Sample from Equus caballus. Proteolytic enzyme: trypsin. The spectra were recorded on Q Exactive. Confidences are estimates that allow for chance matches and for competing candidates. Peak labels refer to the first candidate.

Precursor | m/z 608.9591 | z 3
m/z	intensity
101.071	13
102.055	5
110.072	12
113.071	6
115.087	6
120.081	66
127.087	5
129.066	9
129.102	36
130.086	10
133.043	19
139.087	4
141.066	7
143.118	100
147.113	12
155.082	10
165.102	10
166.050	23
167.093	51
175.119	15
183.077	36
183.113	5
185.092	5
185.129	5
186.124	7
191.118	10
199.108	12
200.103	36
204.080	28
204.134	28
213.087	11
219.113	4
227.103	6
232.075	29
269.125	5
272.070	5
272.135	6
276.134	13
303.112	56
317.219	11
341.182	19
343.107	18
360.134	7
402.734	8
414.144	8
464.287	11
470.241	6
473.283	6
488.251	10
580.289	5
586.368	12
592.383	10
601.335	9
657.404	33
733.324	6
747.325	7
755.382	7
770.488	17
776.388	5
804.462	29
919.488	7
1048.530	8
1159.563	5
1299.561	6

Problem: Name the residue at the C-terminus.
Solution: K (lysine).

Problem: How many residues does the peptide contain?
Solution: The peptide is 16 residues long.

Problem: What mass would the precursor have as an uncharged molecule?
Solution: Result 1823.855 Da; calc: (m/z − 1.00728) × 3.

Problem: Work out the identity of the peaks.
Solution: 101.071: immonium Q | 102.055: immonium E | 120.081: immonium F | 129.102: y1-H2O | 130.086: y1-NH3 | 133.043: immonium C(cam) | 147.113: y1 | 183.077: b2-NH3 | 186.124: y2-H2O | 200.103: b2 | 204.134: y2 | 303.112: internal C(cam)AA | 317.219: y3 | 341.182: internal PDK | 343.107: b3-NH3 | 360.134: b3 | 402.734: y7++ | 414.144: b4-NH3 | 464.287: y4 | 488.251: internal PDKF | 580.289: y10-NH3++ | 592.383: y5 | 601.335: internal PDKFL | 804.462: y7 | 919.488: y8 | 1048.530: y9 | 1159.563: y10-NH3

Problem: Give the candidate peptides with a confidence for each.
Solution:
#1 AQC(cam)AAFQEDPDKFLGK - confident, 99%

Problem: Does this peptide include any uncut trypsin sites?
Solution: 1 left uncut: after K12.

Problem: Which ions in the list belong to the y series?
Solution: y1, y2, y3, y4, y5, y7, y8 and y9.

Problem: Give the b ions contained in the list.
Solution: b2 and b3.